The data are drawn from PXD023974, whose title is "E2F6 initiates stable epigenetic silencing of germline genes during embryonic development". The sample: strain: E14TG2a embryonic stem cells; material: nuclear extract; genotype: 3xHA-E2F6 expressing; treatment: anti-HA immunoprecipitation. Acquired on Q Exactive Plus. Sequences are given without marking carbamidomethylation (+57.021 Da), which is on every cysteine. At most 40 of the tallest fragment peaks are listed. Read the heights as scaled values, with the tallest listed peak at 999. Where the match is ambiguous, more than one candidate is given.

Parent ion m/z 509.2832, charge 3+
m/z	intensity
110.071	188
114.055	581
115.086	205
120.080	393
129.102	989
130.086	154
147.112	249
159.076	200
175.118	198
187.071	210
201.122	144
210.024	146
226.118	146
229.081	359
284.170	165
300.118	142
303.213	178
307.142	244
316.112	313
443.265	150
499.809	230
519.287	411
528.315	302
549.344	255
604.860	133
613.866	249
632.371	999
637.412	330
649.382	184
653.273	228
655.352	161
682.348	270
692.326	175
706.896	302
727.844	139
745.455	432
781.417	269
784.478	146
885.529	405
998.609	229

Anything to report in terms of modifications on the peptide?
Yes, the peptide has acetylation on the N-terminus.

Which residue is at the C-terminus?
That is lysine (K).

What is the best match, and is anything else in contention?
(ac)-ADAEVITFPKKHK (0.99)

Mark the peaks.
110.07 Imm-H
114.06 b1
120.08 Imm-F
129.10 y1-H2O
130.09 y1-NH3
147.11 y1
159.08 DA-CO internal
187.07 DA internal
229.08 b2
284.17 y2
300.12 b3
316.11 DAE internal
443.27 y7++
499.81 y8++
549.34 y9++
604.86 y10-H2O++
613.87 y10++
637.41 y5
649.38 y11++
706.90 y12++
784.48 y6
885.53 y7
998.61 y8